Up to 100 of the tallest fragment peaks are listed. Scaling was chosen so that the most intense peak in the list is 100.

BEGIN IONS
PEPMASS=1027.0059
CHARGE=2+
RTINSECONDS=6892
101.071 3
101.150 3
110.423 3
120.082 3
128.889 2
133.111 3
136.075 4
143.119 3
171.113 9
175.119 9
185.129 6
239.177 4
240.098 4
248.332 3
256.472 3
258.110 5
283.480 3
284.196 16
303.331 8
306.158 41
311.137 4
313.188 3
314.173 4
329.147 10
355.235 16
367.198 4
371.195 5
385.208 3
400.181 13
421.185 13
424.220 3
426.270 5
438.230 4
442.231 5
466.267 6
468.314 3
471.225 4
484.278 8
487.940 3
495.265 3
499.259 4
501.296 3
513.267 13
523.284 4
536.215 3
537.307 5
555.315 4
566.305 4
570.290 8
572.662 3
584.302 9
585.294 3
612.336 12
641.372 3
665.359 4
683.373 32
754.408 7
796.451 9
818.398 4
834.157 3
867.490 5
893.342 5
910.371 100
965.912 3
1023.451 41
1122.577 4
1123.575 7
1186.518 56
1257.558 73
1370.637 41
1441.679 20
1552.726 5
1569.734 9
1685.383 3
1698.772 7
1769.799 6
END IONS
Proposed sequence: AVIAEQAIAYLPNYDDMR
Certainty: firm
Mods: none; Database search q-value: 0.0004; Observed mass: 2051.997 Da; Termini: one end was not made by the enzyme
Matched peaks:
101.07: Q immonium
136.08: Y immonium
143.12: a2
171.11: b2
175.12: y1
185.13: int. IA
240.10: int. EQ-H2O
258.11: int. EQ
284.20: b3
306.16: y2
311.14: int. AEQ-H2O
313.19: int. QAI
314.17: int. IAE
329.15: int. AEQ
355.24: b4
400.18: int. AEQA
421.19: y3
442.23: int. IAEQ
466.27: b5-H2O
484.28: b5
536.22: y4
612.34: b6
665.36: b7-H2O
683.37: b7
796.45: b8
867.49: b9
893.34: y7-NH3
910.37: y7
1023.45: y8
1186.52: y9
1257.56: y10
1370.64: y11
1441.68: y12
1552.73: y13-NH3
1569.73: y13
1698.77: y14
1769.80: y15

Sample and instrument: Protease used: trypsin. The fragmentation method was HCD.